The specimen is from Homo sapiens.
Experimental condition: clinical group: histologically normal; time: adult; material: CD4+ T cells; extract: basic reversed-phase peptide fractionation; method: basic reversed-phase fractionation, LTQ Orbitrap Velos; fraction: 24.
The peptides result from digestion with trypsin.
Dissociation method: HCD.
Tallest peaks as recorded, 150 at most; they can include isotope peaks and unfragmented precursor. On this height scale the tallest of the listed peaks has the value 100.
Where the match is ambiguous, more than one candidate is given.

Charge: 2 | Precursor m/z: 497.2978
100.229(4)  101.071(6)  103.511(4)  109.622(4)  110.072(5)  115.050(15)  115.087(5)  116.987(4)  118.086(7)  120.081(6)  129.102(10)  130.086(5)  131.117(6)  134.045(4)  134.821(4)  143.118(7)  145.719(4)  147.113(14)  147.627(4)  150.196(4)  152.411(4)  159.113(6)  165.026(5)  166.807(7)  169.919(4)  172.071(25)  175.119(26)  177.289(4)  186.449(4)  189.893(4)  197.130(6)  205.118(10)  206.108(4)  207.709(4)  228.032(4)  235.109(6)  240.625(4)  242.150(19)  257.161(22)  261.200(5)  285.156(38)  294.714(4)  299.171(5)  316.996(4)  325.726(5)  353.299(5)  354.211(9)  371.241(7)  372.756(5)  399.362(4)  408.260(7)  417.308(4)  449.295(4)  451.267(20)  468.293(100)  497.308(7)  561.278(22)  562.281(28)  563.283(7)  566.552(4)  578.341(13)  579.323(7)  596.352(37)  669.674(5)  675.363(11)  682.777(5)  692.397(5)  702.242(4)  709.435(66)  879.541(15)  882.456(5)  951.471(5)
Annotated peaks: y1 = 175.119 | y3 = 371.241 | y4 = 468.293 | y5 = 596.352 | y6 = 709.435 | y8 = 879.541 | b1 = 115.050 | b2 = 172.071 | b3 = 285.156 | y3-17 = 354.211 | y4-17 = 451.267 | y5-17 = 579.323 | a3 = 257.161 | int PV = 197.130 | int LQ = 242.150 | Q immonium = 101.071
Proposed sequence: [Carbamyl]-AGLLQPPVR
Match confidence: secure
Other contenders: nothing close
Modifications: carbamylation on the N-terminus
Monoisotopic mass: 992.5767 Da
Precursor mass error: +4.4 ppm
Matched intensity: 55%
Backbone bonds with an ion: 7 of 8
Protein: Cell division cycle and apoptosis regulator protein 1 (CCAR1, Q8IX12)
Residues: 276-284
Taxon: Homo sapiens
Precursor neutral mass: 992.581 Da
Residues the ladder does not order: P7-V8